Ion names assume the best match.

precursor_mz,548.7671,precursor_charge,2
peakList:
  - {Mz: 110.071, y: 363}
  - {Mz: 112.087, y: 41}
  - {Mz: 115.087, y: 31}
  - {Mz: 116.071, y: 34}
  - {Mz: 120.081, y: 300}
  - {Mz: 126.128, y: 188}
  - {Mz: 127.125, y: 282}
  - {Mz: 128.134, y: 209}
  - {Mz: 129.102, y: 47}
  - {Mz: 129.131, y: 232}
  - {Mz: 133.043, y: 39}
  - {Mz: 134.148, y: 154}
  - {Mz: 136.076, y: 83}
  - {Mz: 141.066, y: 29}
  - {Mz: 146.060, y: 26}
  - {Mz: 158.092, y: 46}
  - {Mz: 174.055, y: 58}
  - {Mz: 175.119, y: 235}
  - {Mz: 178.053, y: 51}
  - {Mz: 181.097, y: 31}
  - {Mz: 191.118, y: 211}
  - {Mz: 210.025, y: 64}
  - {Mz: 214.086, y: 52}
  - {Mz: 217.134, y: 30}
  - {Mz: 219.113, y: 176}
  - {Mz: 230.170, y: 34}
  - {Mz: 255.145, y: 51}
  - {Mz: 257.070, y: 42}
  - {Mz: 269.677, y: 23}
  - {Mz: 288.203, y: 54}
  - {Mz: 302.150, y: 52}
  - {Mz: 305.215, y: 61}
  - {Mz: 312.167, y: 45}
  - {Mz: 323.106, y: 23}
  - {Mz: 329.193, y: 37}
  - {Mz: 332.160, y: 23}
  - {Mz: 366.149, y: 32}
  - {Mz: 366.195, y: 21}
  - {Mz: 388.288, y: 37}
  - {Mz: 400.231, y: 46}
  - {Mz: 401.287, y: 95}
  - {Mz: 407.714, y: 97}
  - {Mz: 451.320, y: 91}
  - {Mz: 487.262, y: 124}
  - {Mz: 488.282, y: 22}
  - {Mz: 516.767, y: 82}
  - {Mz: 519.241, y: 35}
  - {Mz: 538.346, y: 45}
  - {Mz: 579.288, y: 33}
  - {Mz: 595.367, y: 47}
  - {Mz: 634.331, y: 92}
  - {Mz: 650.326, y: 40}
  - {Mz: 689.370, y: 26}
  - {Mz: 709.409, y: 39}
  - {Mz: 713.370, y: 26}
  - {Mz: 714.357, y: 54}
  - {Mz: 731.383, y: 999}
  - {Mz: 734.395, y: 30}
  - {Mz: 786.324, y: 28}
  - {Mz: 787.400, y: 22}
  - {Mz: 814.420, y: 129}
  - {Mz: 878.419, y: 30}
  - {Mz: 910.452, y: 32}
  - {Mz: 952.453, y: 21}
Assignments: 731.383 is y7, 120.081 is Imm-F, 175.119 is y1, 191.118 is a2, 219.113 is b2, 814.420 is y8-64, 487.262 is y5, 634.331 is y6, 516.767 is precursor-64(2+), 714.357 is y7-17, 302.150 is b3-64, 255.145 is y2-17, 400.231 is y4, 158.092 is y1-17, 312.167 is y3-17, 112.087 is Imm-R-17, 329.193 is y3, 366.149 is b3, 878.419 is y8, 713.370 is y7-18, 332.160 is int PFS, 366.195 is y7(2+)
Putative peptide: AFM[+15.9949]PFSAGPR
Posterior probability: 0.99
Mods: oxidation on M3; Calculated mass: 1095.5172 Da; Intensity explained: 49%; Bonds covered: 7 of 9; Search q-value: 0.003; Stretches of unproven order: A1-F2, G8-P9

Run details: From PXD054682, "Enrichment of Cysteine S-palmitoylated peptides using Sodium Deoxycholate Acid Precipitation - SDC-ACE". The study covers Acyrthosiphon pisum and Mus musculus. For digestion, trypsin was used. Acquired with HCD fragmentation.